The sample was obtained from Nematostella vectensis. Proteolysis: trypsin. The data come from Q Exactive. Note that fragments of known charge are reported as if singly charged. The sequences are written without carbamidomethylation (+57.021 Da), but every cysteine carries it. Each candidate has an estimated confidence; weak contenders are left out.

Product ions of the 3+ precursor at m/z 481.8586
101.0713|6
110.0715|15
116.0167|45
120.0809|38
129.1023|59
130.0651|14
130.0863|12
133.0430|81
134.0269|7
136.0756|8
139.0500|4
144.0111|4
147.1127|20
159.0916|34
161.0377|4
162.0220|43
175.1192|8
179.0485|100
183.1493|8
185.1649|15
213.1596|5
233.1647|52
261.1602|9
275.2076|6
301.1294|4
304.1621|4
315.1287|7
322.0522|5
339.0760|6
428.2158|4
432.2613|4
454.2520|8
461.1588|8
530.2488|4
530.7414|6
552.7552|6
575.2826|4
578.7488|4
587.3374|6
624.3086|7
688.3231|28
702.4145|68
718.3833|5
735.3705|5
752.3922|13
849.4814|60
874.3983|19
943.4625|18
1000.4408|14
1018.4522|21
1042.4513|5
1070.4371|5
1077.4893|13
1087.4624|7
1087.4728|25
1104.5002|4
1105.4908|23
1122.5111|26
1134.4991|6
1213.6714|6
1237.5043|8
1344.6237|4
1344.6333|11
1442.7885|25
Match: KVCYHWSGSCC, 0.99
Mods: only the fixed ones; Molecular formula: C60H86N18O18S3; Calculated monoisotopic mass: 1442.5530 Da; Bond coverage: 5 of 10; Precursor neutral mass: 1442.554 Da; Residues whose order the peaks leave open: K1-H5, S7-G8
Fragment matches:
110.0715	imm H
133.0430	imm C(cam)
136.0756	imm Y
159.0916	imm W
161.0377	y1-H2O
179.0485	y1
339.0760	y2
461.1588	int. CYH
688.3231	b5
874.3983	b6
1000.4408	b8-H2O
1018.4522	b8
1077.4893	a9
1087.4728	b9-H2O
1105.4908	b9